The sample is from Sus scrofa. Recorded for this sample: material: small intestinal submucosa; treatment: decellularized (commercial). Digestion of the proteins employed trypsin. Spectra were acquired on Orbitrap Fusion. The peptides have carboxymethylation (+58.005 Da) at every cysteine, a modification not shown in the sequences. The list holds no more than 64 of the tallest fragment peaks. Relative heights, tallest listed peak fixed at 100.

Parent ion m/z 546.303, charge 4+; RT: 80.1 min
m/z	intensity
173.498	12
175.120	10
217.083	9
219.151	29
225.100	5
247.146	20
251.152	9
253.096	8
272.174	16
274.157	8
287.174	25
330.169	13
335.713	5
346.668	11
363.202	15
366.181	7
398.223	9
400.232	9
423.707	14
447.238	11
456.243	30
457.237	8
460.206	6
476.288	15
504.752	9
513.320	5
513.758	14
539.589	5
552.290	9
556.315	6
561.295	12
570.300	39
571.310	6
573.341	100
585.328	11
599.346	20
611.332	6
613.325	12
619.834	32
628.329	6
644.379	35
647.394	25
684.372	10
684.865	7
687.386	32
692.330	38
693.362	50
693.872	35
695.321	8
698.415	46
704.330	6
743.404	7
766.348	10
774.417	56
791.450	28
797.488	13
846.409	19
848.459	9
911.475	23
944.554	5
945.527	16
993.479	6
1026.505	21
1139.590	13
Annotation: 175.120 is y1+ +R; 272.174 is y2+ +P; 400.232 is y3+ +Q; 513.320 is y4+ +I; 687.386 is y6+ +SS; 774.417 is y7+ +S; 911.475 is y8+ +H; 456.243 is y8++; 1026.505 is y9+ +D; 513.758 is y9++; 1139.590 is y10+ +L; 570.300 is y10++; 619.834 is y11++ +V; 693.362 is y12++ +F; 599.346 is b5+; 698.415 is b6+ +V; 797.488 is b7+ +V; 944.554 is b8+ +F; 447.238 is y8-H2O++; 504.752 is y9-H2O++; 561.295 is y10-H2O++; 219.151 is internal-VF-CO; 225.100 is internal-HS; 247.146 is internal-VF; 253.096 is internal-DH; 366.181 is internal-LDH
Ranking:
1. IKELDVVFVLDHSSSIQPR (confident, 99%)
PTMs: none
Formula: C98H160N26O30
Calculated monoisotopic mass: 2181.1794 Da
Intensity explained: 48%
Bond coverage: 13 of 18
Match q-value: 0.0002
Precursor neutral mass: 2181.183 Da
Residues whose order the peaks leave open: I1-D5